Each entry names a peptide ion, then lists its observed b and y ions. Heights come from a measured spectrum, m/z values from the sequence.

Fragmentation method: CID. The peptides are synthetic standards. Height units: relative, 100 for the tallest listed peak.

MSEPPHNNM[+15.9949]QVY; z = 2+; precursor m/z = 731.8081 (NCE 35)
219.080/1 b2
281.150/3 y2
340.147/1 b6(2+)
348.122/6 b3
397.169/1 b7(2+)
409.208/2 y3
445.175/2 b4
461.198/1 y7(2+)
509.724/1 y8(2+)
527.708/1 b9(2+)
542.228/1 b5
556.244/1 y4
558.251/25 y9(2+)
591.737/15 b10(2+)
622.772/8 y10(2+)
641.271/100 b11(2+)
666.288/4 y11(2+)
670.286/2 y5
679.287/3 b6
784.329/1 y6
793.330/3 b7
907.373/3 b8
921.388/2 y7
1018.441/2 y8
1054.408/5 b9
1115.494/26 y9
1182.467/7 b10
1244.536/1 y10
1281.535/1 b11
1331.568/1 y11

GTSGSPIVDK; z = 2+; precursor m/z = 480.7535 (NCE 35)
147.113/9 y1
159.076/24 b2
246.108/6 b3
262.140/18 y2
286.176/3 y5(2+)
303.130/8 b4
329.692/4 y6(2+)
358.203/11 y7(2+)
361.208/15 y3
390.162/20 b5
401.719/33 y8(2+)
452.243/35 y9(2+)
474.292/48 y4
487.215/3 b6
571.345/56 y5
600.299/10 b7
658.377/27 y6
699.367/13 b8
715.398/52 y7
802.430/100 y8
814.394/17 b9
903.478/1 y9

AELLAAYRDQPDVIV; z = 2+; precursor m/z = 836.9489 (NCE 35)
314.171/2 b3
330.239/1 y3
427.255/2 b4
444.751/1 b8(2+)
445.266/1 y4
471.256/1 y8(2+)
498.292/3 b5
542.318/35 y5
566.293/4 b10(2+)
569.329/5 b6
588.306/1 y10(2+)
614.820/1 b11(2+)
623.825/1 y11(2+)
670.377/2 y6
672.333/17 b12(2+)
680.367/1 y12(2+)
721.867/90 b13(2+)
732.393/5 b7
736.909/1 y13(2+)
778.409/100 b14(2+)
785.404/3 y7
801.430/1 y14(2+)
888.494/9 b8
941.505/7 y8
1003.521/6 b9
1104.568/9 y9
1131.579/90 b10
1175.605/7 y10
1228.632/1 b11
1246.643/5 y11
1343.659/3 b12
1359.727/1 y12
1442.727/25 b13
1472.811/1 y13
1555.812/1 b14

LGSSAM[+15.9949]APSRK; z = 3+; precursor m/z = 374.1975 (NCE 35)
147.113/1 y1
152.111/1 y2(2+)
171.113/9 b2
244.153/2 y4(2+)
258.145/2 b3
279.672/1 y5(2+)
303.214/2 y2
345.177/1 b4
353.189/12 y6(2+)
390.246/1 y3
416.214/1 b5
432.224/10 y8(2+)
475.740/79 y9(2+)
487.299/5 y4
504.251/100 y10(2+)
558.336/1 y5
563.249/1 b6
634.286/1 b7
705.371/1 y6
731.339/1 b8
776.408/1 y7
863.440/1 y8